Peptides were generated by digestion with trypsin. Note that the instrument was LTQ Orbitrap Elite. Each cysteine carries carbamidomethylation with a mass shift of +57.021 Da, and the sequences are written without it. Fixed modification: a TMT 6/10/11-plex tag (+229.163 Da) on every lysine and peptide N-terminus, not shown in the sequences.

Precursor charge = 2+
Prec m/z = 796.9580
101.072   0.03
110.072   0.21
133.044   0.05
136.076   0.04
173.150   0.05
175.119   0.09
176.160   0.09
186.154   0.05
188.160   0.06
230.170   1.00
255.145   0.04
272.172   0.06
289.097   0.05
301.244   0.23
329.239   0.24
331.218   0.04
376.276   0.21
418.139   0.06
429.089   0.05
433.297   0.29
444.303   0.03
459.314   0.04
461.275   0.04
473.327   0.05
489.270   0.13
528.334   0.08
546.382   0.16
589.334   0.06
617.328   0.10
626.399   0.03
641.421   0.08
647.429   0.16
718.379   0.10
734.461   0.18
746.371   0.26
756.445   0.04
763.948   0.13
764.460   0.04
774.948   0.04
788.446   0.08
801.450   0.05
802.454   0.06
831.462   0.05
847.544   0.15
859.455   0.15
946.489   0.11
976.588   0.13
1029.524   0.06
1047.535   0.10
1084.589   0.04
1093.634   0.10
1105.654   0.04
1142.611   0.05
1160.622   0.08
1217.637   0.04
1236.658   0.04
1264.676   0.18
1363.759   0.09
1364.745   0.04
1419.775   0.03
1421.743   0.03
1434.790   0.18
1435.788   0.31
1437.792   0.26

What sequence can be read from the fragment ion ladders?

A neutral mass of 1591.901 Da follows from the precursor at m/z 796.9580 with charge 2+.

y series (read from the C-terminus; start 19.018, water plus a proton):
y1 376.276: +357.258 = K(+229.16)
y2 433.297: +57.021 = G
y3 546.382: +113.085 = L/I
y4 647.429: +101.047 = T
y5 734.461: +87.032 = S
y6 847.544: +113.083 = L/I
y7 976.588: +129.044 = E
y9 1264.676: +288.088 = a gap that could be C(+57.02) + Q
From: last y ion; to: whole peptide (MH+); difference: 328.23 = V with the terminal +229.16

From a start of one proton (1.007), the b ions read from the N-terminal end:
b1 329.239: +328.232 = V with the terminal +229.16
b2 489.270: +160.031 = C(+57.02)
b3 617.328: +128.058 = Q
b4 746.371: +129.043 = E
b5 859.455: +113.084 = L/I
b6 946.489: +87.034 = S
b7 1047.535: +101.046 = T
b8 1160.622: +113.087 = L/I
b9 1217.637: +57.015 = G
Final b -> MH+ less water: 357.26 = K(+229.16)

VCQELSTLGK, calculated mass 1591.901 Da, is the peptide that was matched. The ladders do not distinguish L from I.

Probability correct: 0.99
Peak identities: 101.072 immonium Q; 133.044 immonium C(cam); 230.170 whole tag; 289.097 internal-CQ; 301.244 a1; 329.239 b1; 376.276 y1; 418.139 internal-CQE; 433.297 y2; 461.275 a2; 489.270 b2; 546.382 y3; 589.334 a3; 617.328 b3; 647.429 y4; 718.379 a4; 734.461 y5; 746.371 b4; 788.446 precursor-NH3^2; 831.462 a5; 847.544 y6; 859.455 b5; 946.489 b6; 976.588 y7; 1029.524 b7-H2O; 1047.535 b7; 1142.611 b8-H2O; 1160.622 b8; 1217.637 b9; 1264.676 y9